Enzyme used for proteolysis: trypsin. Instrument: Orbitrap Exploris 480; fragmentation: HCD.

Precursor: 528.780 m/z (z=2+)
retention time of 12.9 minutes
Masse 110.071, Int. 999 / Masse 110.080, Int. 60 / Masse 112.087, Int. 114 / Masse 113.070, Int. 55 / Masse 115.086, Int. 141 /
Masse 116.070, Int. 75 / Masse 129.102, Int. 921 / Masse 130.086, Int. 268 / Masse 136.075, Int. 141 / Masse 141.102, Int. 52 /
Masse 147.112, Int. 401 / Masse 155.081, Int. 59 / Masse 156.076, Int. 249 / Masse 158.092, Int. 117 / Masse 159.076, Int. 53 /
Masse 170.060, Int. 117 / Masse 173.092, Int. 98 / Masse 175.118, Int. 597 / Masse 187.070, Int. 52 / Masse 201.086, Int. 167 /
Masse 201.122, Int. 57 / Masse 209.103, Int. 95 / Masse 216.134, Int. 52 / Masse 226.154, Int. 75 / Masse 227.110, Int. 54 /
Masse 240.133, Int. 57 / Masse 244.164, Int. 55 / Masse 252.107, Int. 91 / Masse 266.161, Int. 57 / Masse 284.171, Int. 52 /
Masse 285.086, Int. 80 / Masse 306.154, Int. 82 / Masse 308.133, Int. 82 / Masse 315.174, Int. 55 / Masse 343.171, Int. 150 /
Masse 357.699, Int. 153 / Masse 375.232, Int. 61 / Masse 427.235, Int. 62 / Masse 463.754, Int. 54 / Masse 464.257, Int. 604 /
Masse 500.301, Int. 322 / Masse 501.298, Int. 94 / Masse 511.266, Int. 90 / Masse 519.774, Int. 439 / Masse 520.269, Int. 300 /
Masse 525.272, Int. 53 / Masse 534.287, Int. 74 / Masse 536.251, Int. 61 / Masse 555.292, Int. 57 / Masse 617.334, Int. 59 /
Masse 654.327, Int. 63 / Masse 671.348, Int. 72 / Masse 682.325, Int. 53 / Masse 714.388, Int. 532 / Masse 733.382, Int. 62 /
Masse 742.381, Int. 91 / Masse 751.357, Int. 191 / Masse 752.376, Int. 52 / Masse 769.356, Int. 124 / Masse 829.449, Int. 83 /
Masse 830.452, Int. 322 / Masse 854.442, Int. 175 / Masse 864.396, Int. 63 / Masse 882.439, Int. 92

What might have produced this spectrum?
* EGRPNQSLR, confident, 99%

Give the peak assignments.
175.118 [y1+] | 375.232 [y3+] | 617.334 [y5+] | 714.388 [y6+] | 357.699 [y6++] | 464.257 [y8++] | 187.070 [b2+] | 343.171 [b3+] | 682.325 [b6+] | 769.356 [b7+] | 882.439 [b8+] | 158.092 [y1-NH3+] | 427.235 [y7-NH3++] | 536.251 [b5-H2O+] | 159.076 [a2+] | 315.174 [a3+] | 654.327 [a6+] | 854.442 [a8+] | 519.774 [precursor-H2O++] | 520.269 [precursor-NH3++] | 112.087 [imm. R-NH3]

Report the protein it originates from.
3'-5' exoribonuclease HELZ2 (HELZ2, Q9BYK8), residues 2518 to 2526.

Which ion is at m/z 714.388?
The m/z 714.388 peak is y6+, meaning the last 6 residues (PNQSLR), charge 1+.

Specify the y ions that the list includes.
y1, y3, y5, y6 and y8.